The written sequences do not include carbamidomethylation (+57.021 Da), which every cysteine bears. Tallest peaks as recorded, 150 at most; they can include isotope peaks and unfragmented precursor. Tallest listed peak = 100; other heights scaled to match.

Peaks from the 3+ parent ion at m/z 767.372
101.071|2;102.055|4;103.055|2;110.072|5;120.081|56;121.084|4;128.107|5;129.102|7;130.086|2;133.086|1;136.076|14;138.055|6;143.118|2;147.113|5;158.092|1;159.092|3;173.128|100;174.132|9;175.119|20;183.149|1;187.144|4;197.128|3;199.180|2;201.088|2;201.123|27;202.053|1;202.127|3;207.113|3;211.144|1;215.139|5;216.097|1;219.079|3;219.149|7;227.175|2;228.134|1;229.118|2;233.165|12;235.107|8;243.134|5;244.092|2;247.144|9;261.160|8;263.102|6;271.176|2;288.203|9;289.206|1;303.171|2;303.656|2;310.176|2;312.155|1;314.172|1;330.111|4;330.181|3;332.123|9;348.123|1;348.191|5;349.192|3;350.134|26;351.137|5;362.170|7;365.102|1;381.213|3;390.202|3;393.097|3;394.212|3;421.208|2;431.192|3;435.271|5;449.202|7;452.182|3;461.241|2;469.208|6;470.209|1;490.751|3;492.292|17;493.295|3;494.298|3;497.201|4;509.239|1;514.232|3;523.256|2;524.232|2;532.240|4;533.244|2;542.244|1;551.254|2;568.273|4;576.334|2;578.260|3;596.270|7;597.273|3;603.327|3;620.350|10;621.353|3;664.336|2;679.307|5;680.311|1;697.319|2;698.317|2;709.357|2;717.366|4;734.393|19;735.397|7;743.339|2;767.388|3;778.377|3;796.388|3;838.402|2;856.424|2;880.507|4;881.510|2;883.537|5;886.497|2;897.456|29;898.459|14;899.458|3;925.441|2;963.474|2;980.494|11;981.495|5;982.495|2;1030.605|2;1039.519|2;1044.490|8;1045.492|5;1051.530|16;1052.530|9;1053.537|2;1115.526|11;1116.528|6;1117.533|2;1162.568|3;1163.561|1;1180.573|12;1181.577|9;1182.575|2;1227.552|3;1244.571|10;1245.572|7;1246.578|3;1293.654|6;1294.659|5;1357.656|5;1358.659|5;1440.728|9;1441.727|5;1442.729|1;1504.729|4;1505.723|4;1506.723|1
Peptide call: SIFSDFVFLEAM(ox)YNQGFIR
Confidence in the match: 99%
Modifications: oxidation on M12
Molecular formula: C108H154N24O30S
Calculated monoisotopic mass: 2299.0983 Da
Matched intensity: 82%
Cleavages seen: 15 of 18
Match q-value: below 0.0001
Protein's organism: Homo sapiens
Order not fixed by the main ion series: S1-I2, S4-F6
Assigned peaks: 175.119: y1, 288.203: y2, 435.271: y3, 492.292: y4, 620.350: y5, 734.393: y6, 897.456: y7, 1044.490: y8, 1115.526: y9, 1244.571: y10, 1357.656: y11, 1504.729: y12, 201.123: b2, 348.191: b3, 697.319: b6, 796.388: b7, 158.092: y1-17, 271.176: y2-17, 603.327: y5-17, 717.366: y6-17, 980.494: y8-64, 514.232: y8-17^2, 1051.530: y9-64, 1180.573: y10-64, 1227.552: y10-17, 1293.654: y11-64, 1440.728: y12-64, 330.181: b3-18, 532.240: b5-18, 679.307: b6-18, 778.377: b7-18, 925.441: b8-18, 173.128: a2, 201.088: internal-EA, 207.113: internal-FS-28, 215.139: internal-LE-28, 219.079: internal-AM(ox), 219.149: internal-FV-28, 233.165: internal-IF-28, 235.107: internal-FS, 243.134: internal-LE, 247.144: internal-FV, 261.160: internal-IF, 263.102: internal-DF, 314.172: internal-LEA, 330.111: internal-EAM(ox)-18, 332.123: internal-FSD-18, 348.123: internal-EAM(ox), 350.134: internal-FSD, 362.170: internal-DFV, 390.202: internal-FLE, 394.212: internal-FVF, 449.202: internal-SDFV, 461.241: internal-FLEA, 497.201: internal-FSDF, 509.239: internal-DFVF, 101.071: imm Q, 102.055: imm E, 120.081: imm F, 136.076: imm Y, 121.084: imm F M+1, 174.132: a2 M+1, 202.127: b2 M+1, 289.206: y2 M+1, 349.192: b3 M+1, 351.137: internal-FSD M+1, 493.295: y4 M+1, 533.244: b5-18 M+1, 621.353: y5 M+1, 680.311: b6-18 M+1, 698.317: b6 M+1, 735.397: y6 M+1, 898.459: y7 M+1, 899.458: y7 M+2, 981.495: y8-64 M+1, 982.495: y8-64 M+2, 1045.492: y8 M+1, 1052.530: y9-64 M+1, 1053.537: y9-64 M+2, 1116.528: y9 M+1, 1117.533: y9 M+2, 1181.577: y10-64 M+1, 1182.575: y10-64 M+2, 1245.572: y10 M+1, 1246.578: y10 M+2, 1294.659: y11-64 M+1, 1358.659: y11 M+1, 1441.727: y12-64 M+1, 1442.729: y12-64 M+2, 1505.723: y12 M+1, 1506.723: y12 M+2

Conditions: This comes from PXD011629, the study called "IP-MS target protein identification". Conditions of this sample: material: SDS-PAGE gel band of immunoprecipitate; treatment: immunoprecipitation with monoclonal antibody; extract: antibody pull-down, in-gel digest. Protease used: trypsin. Fragmentation method: HCD.